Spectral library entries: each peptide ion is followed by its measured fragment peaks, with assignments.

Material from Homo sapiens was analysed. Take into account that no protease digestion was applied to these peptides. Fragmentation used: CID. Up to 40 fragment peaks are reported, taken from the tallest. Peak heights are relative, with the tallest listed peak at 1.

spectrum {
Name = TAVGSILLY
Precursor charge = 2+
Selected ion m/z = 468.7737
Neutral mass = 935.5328
m/z, Intensity, Annotation
136.076, 0.041, immonium Y
151.132, 0.039, 
165.055, 0.132, 
182.081, 0.482, y1
295.165, 0.181, y2
332.217, 0.038, 
349.184, 0.031, 
369.212, 0.033, 
378.236, 0.098, 
393.210, 0.050, 
394.221, 0.122, 
395.701, 0.057, 
401.240, 0.038, 
402.706, 0.041, 
403.227, 0.109, 
408.249, 0.143, y3
416.213, 0.072, b5
419.250, 0.569, 
424.228, 0.045, 
437.236, 0.035, 
446.238, 0.079, 
450.274, 0.061, 
450.763, 0.113, 
500.286, 0.137, 
511.287, 0.049, b6-H2O
518.296, 0.590, 
521.333, 0.104, y4
529.298, 0.159, b6
605.328, 0.051, 
624.371, 0.053, b7-H2O
642.382, 0.255, b7
665.389, 0.035, y6
715.370, 0.035, 
737.456, 0.209, b8-H2O
755.466, 1.000, b8
759.396, 0.051, 
764.455, 0.033, y7
787.436, 0.190, 
803.426, 0.061, 
805.446, 0.374, 
}
Estimated probability: 98%

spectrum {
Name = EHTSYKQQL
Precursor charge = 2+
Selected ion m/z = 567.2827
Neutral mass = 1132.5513
m/z, Intensity, Annotation
151.130, 0.228, 
151.138, 0.192, 
178.248, 0.333, 
249.098, 0.085, b2-H2O
267.108, 0.086, b2
370.206, 0.058, y3-H2O
483.727, 0.060, 
484.219, 0.170, 
484.529, 0.065, 
484.714, 0.083, 
492.730, 0.335, b8-H2O 2+
501.235, 0.142, 
501.736, 0.163, b8 2+
502.263, 0.086, 
510.240, 0.067, 
510.741, 0.098, 
516.313, 0.144, y4
517.054, 0.080, 
517.307, 0.100, 
517.749, 0.058, 
534.836, 0.441, 
535.243, 0.058, 
540.267, 0.077, 
540.760, 0.179, 
544.143, 0.089, 
547.224, 0.067, 
549.272, 1.000, 
551.989, 0.065, 
552.559, 0.061, 
552.999, 0.059, 
553.272, 0.073, 
582.231, 0.083, 
584.780, 0.083, 
595.538, 0.058, 
600.241, 0.065, b5-H2O
679.375, 0.085, y5
689.070, 0.075, 
766.409, 0.143, y6
787.940, 0.059, 
867.457, 0.245, y7
}
Estimated probability: 99%

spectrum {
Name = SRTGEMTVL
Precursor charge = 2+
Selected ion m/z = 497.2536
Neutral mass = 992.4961
m/z, Intensity, Annotation
151.134, 0.066, 
159.076, 0.044, internal TG
166.053, 0.065, 
178.244, 0.045, 
223.074, 0.227, 
231.170, 0.067, y2
322.143, 0.342, 
373.683, 0.104, 
403.220, 0.062, 
403.722, 0.359, 
408.704, 0.094, 
413.697, 0.169, 
417.710, 0.151, 
422.702, 0.912, b8-H2O 2+
424.237, 0.089, 
431.228, 0.063, 
431.707, 1.000, b8 2+
435.227, 0.044, 
438.233, 0.370, 
438.264, 0.049, 
440.724, 0.060, 
470.249, 0.044, 
479.246, 0.126, 
531.251, 0.044, b5
553.309, 0.045, 
554.366, 0.072, 
662.293, 0.062, b6
669.381, 0.045, 
671.318, 0.449, 
683.408, 0.050, 
728.391, 0.060, 
745.330, 0.052, b7-H2O
746.359, 0.046, 
750.370, 0.044, y7
763.340, 0.191, b7
770.387, 0.366, 
806.440, 0.091, 
812.453, 0.088, 
827.408, 0.103, 
862.408, 0.365, b8
}
Estimated probability: 98%